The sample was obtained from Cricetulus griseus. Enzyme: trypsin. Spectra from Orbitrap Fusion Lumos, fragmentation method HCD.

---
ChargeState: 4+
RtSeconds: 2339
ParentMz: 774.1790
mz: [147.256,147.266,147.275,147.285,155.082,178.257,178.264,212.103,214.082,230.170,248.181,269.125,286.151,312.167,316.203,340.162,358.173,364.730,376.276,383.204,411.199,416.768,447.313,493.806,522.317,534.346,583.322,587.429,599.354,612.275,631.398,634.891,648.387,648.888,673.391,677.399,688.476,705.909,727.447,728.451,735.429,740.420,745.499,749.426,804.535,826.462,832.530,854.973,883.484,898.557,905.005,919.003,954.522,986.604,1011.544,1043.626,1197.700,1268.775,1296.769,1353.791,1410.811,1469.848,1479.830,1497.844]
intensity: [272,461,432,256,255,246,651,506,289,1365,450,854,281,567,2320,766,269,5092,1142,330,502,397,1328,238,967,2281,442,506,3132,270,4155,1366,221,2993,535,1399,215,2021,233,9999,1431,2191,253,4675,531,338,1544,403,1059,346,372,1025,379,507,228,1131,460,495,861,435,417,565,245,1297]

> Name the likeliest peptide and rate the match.
[TMT6plex]-K[TMT6plex]TGSPGGPGVGGSPGGGAAGGSSGLPPSAK[TMT6plex]
Certainty: confident

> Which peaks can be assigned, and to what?
y5 728.451; y5++ 364.730; b13++ 749.426; y4 631.398; b9++ 599.354; b10++ 648.888; y4++ 316.203; y3 534.346; b13-H2O++ 740.420; b12++ 705.909; b4 832.530; b11++ 677.399; cleaved tag 230.170; y2 447.313; b13 1497.844; y1 376.276; b7 1043.626; b17++ 883.484; b18++ 919.003; b7++ 522.317; b10 1296.769; GGPG internal 269.125; PGGGA internal 340.162; a13 1469.848; a4 804.535; b6 986.604; PGG internal 212.103; b1 587.429; PGGGAA internal 411.199; a10 1268.775; b9 1197.700; b11 1353.791; b12 1410.811; b16++ 854.973; b4++ 416.768; b19++ 954.522; y7 898.557; b15++ 826.462; PG internal 155.082; b3 745.499; b13-H2O 1479.830; b6++ 493.806; b21++ 1011.544; b2 688.476

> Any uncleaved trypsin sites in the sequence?
n = 1; after K1.

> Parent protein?
Dynein light intermediate chain (Dync1li1, A0A8C2QLB3), residues 455 to 484; number of other genes with the same peptide: 1.

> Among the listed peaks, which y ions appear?
y1, y2, y3, y4, y5 and y7.

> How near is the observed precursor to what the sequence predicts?
Computed m/z 774.1779, giving +1.5 ppm error.